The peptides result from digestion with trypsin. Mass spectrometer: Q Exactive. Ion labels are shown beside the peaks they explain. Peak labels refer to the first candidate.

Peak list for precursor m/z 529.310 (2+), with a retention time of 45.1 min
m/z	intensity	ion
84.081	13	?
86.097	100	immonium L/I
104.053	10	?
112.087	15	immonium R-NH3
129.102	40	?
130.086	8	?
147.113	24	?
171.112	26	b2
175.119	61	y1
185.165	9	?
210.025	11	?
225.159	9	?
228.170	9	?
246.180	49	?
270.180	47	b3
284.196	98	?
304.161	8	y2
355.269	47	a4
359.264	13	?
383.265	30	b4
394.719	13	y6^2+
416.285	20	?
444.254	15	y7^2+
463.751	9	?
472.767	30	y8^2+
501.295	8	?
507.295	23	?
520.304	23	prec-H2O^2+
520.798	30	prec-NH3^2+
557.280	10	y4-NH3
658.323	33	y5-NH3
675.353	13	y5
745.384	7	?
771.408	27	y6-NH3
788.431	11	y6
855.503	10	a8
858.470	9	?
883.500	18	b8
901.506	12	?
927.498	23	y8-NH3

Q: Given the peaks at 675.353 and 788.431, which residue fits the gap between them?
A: Delta = 113.078; match: leucine or isoleucine (L/I) (residue mass 113.084).

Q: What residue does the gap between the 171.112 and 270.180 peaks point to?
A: The step is 99.068; valine (V) has residue mass 99.068 and matches it.

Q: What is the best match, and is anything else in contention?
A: IGVITNRER (near certain, 99%)

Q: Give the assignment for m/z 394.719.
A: The m/z 394.719 peak is y6^2+, meaning the last 6 residues (ITNRER), charge 2+.

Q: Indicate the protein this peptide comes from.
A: Small ribosomal subunit protein eS4, X isoform (RPS4X, P62701, Homo sapiens), residues 192 to 200; number of other genes with the same peptide: 1.

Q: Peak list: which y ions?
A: y1, y2, y5, y6, y7 and y8.

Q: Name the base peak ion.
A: The ion at m/z 86.097 is immonium L/I, corresponding to the immonium ion of leucine or isoleucine.